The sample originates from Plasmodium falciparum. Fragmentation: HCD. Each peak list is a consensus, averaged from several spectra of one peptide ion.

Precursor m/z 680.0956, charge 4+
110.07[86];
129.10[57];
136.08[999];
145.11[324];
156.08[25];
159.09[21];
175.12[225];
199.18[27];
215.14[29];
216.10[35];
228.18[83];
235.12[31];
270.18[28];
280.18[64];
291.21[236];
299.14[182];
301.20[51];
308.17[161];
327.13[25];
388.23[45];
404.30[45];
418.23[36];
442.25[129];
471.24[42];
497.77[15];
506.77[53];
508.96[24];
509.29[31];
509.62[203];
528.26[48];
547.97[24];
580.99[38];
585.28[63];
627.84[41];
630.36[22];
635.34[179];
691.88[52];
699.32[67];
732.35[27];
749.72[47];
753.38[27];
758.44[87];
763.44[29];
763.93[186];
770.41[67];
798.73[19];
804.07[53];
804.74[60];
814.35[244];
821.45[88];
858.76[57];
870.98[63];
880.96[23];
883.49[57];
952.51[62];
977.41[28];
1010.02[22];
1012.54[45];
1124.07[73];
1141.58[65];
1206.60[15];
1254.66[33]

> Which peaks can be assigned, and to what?
175.12	y1
770.41	y4
883.49	y5
442.25	y5^2
1012.54	y6
506.77	y6^2
1141.58	y7
1254.66	y8
627.84	y8^2
763.93	y9^2
509.62	y9^3
821.45	y10^2
547.97	y10^3
870.98	y11^2
580.99	y11^3
952.51	y12^2
635.34	y12^3
1010.02	y13^2
1124.07	y16^2
749.72	y16^3
804.07	y17^3
308.17	b1
471.24	b2
528.26	b3
585.28	b4
699.32	b5
814.35	b6
977.41	b7
732.35	b10^2
753.38	y4-17
497.77	y6-18^2
280.18	a1
388.23	int(DK(+144.10))
630.36	int(DK(+144.10)IE)
136.08	Y immonium
145.11	cleaved tag

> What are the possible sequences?
(+144.10)-YYGGNDYVDK(+144.10)IEELC(+57.02)YK(+144.10)R [0.99]

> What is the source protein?
Serine hydroxymethyltransferase (SHMT, Q8I566), residues 63 to 80.

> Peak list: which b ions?
b1, b2, b3, b4, b5, b6, b7 and b10.

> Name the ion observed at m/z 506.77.
m/z 506.77: y6^2, the last 6 residues (ELCYKR), charge 2+.